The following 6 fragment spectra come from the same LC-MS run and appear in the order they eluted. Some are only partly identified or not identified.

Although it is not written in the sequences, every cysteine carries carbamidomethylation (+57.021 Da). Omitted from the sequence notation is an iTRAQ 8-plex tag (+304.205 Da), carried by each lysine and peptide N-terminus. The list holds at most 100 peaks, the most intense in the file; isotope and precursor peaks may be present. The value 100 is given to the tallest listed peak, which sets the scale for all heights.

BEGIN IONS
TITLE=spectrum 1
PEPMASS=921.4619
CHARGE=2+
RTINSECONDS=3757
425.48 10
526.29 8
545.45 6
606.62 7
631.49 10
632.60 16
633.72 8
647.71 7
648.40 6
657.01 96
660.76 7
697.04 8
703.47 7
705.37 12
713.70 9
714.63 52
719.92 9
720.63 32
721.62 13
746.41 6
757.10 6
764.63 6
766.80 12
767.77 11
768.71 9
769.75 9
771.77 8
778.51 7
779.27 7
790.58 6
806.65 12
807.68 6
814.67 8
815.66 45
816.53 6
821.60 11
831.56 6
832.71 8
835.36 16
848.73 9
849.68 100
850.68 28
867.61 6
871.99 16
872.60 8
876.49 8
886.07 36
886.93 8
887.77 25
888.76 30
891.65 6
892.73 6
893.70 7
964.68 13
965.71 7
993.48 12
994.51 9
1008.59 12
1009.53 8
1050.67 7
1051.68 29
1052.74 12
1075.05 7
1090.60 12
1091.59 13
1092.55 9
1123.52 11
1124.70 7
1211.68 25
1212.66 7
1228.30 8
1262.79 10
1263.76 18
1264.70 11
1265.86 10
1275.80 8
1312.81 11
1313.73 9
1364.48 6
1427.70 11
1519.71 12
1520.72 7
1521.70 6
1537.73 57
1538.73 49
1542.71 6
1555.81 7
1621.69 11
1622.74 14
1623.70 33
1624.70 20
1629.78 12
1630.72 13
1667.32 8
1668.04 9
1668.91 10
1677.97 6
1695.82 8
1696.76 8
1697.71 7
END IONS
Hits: none found

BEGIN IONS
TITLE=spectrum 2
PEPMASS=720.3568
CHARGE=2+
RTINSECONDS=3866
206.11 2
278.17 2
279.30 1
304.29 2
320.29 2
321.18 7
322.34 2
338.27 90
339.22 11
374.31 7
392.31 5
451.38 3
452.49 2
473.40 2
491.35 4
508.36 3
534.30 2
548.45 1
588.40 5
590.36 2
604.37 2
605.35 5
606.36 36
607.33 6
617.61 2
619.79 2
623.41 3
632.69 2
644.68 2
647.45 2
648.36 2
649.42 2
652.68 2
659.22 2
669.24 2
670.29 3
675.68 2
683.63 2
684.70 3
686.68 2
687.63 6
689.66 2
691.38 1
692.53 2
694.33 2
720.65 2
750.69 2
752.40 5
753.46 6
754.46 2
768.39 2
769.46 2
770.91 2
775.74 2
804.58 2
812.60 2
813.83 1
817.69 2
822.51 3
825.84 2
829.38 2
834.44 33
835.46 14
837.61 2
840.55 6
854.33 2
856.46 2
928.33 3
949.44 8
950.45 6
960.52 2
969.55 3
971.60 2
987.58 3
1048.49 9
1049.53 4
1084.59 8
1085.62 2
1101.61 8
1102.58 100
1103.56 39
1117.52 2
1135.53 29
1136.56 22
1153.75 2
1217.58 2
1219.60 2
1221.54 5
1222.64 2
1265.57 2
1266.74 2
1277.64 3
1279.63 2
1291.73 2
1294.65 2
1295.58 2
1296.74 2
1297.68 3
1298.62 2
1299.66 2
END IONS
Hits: unassigned

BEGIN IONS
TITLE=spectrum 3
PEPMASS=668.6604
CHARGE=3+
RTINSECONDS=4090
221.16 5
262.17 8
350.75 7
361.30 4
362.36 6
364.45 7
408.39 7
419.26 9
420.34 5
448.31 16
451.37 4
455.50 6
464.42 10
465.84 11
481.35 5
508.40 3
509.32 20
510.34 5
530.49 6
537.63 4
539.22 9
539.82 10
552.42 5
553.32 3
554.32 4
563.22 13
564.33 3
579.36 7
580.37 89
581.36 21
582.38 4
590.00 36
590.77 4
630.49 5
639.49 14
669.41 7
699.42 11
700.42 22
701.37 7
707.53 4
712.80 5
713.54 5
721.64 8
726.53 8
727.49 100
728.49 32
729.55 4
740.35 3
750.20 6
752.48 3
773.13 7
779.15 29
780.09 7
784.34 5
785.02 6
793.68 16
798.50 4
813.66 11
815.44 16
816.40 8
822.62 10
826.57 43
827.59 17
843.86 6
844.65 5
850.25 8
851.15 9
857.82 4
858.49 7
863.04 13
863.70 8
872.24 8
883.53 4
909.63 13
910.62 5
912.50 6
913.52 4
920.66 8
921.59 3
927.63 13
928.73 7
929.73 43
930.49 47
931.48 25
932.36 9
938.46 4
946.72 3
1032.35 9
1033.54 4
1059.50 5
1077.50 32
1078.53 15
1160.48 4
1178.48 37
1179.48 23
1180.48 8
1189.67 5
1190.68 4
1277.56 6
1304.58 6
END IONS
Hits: no reliable match

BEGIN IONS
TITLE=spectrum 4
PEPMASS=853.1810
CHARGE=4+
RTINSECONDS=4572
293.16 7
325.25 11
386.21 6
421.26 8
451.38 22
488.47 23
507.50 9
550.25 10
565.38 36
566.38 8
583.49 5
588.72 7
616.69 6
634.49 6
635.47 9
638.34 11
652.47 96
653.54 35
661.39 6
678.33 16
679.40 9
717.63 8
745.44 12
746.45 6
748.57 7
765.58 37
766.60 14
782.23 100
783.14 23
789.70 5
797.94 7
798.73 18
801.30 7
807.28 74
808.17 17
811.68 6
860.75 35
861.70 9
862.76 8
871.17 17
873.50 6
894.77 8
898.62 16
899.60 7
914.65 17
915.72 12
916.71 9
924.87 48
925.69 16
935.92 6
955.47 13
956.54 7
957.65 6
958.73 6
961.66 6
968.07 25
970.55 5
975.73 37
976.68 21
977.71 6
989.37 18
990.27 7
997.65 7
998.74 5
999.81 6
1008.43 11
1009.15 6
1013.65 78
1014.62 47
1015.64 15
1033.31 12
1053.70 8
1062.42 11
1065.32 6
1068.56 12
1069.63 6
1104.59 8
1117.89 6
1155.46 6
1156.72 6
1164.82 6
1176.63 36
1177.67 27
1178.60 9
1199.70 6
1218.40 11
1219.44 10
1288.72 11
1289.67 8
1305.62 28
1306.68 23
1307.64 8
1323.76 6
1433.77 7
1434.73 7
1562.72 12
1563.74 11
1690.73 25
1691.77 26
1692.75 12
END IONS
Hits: unassigned

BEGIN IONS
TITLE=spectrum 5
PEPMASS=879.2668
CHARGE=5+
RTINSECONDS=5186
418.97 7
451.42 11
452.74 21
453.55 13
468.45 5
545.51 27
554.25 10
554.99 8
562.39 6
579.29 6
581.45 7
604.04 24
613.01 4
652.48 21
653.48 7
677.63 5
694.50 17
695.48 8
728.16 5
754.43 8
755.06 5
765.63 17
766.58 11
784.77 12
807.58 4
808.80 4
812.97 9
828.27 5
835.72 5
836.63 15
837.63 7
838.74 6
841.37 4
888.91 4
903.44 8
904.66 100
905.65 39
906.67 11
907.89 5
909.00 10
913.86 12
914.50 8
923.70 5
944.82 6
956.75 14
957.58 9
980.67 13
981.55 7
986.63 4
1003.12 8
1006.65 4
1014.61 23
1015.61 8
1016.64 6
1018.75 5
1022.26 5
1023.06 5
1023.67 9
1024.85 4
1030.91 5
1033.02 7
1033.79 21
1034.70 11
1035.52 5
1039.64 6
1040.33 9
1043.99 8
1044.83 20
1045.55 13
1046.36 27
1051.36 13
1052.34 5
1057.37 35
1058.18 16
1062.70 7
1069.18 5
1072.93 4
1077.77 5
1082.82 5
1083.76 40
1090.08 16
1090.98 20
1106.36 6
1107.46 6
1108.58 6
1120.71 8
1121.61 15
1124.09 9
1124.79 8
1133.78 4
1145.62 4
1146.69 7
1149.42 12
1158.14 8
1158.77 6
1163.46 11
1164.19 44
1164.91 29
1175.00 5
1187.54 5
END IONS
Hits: unassigned

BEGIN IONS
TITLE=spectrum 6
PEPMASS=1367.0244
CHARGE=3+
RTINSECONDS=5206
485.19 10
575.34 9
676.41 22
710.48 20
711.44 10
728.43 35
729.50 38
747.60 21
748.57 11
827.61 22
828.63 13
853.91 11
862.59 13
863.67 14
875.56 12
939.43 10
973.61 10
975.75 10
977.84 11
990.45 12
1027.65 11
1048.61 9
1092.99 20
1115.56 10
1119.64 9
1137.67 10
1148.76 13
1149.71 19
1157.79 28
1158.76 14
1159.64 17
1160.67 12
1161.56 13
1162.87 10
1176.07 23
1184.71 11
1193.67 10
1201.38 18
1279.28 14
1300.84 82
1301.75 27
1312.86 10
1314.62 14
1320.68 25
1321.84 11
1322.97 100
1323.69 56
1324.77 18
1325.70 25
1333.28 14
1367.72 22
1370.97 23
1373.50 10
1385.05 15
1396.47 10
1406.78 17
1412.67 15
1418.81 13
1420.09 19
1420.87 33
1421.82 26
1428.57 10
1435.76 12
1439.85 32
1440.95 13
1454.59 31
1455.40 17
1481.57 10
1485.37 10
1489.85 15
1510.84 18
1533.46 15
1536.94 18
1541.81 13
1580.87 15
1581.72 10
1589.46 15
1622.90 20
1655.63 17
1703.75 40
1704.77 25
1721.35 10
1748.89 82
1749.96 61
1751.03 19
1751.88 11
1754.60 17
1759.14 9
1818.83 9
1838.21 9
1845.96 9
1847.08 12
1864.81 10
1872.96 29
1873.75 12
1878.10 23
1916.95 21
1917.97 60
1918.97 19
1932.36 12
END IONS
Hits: no peptide assigned

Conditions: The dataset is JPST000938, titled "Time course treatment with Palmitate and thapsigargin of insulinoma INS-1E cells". Origin (species): Rattus rattus. Sample conditions: material: INS-1E insulinoma cells; strain: INS-1E. Proteolytic enzyme: trypsin. MS2 spectra: CID, acquired on LTQ Orbitrap Velos. Expect fragment mass errors of up to 0.5 m/z.